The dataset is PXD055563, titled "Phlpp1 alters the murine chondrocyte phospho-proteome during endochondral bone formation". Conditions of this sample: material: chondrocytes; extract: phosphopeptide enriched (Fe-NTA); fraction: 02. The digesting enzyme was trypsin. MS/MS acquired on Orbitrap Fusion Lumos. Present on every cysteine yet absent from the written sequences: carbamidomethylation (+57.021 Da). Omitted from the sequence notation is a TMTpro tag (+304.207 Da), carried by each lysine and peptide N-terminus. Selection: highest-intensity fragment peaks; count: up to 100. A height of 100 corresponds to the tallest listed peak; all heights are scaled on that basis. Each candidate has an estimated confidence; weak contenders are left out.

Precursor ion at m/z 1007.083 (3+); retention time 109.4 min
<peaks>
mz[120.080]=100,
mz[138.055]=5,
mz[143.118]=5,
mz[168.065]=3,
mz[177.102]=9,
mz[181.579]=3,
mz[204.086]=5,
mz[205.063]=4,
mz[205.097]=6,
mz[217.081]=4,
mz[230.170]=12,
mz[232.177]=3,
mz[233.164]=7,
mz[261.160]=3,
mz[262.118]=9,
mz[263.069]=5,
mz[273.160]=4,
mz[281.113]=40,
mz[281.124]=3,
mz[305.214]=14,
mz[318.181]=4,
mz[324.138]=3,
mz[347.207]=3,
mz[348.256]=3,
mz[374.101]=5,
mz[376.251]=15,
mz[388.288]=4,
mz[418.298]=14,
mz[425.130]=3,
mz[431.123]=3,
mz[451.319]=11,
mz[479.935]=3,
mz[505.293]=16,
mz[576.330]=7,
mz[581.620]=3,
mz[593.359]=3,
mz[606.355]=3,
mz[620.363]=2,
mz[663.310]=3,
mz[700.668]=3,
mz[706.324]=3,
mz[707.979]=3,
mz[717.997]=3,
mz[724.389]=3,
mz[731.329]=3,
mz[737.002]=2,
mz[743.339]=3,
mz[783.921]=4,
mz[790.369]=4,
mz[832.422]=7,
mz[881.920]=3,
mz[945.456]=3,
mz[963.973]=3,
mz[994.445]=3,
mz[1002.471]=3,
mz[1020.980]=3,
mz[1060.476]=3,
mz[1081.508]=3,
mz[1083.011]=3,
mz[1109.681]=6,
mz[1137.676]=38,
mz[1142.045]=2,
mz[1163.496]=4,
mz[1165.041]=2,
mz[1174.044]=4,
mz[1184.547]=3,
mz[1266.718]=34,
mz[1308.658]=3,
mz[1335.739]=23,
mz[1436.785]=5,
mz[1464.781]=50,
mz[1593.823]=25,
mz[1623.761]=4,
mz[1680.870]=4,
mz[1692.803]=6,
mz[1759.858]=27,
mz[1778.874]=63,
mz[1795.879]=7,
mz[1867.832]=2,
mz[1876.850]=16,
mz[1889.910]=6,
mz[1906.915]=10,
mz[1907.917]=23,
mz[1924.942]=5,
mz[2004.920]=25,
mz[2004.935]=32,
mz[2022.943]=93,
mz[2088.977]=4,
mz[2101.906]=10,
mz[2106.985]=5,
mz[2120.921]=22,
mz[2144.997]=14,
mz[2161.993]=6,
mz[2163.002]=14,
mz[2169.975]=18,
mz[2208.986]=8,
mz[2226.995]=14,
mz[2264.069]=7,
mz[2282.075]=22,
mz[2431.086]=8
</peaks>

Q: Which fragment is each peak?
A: imm. F at 120.080, b8-H3PO4+ at 1464.781, y2+ at 281.113, b5+ at 1137.676, b6+ at 1266.718, b9-H3PO4+ at 1593.823, b7-H3PO4+ at 1335.739, b2+ at 505.293, b1+ at 376.251, whole tag at 305.214, internal GFG at 262.118, b3+ at 576.330, a5+ at 1109.681, internal FGL at 318.181, a1+ at 348.256

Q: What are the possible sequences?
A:
#1 AEAKEES(ph)EES(ph)DEDM(ox)GFGLFD 0.99

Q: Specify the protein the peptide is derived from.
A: Large ribosomal subunit protein uL10 (Rplp0, P14869), residues 298 to 317.

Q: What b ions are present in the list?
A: b1, b2, b3, b5 and b6.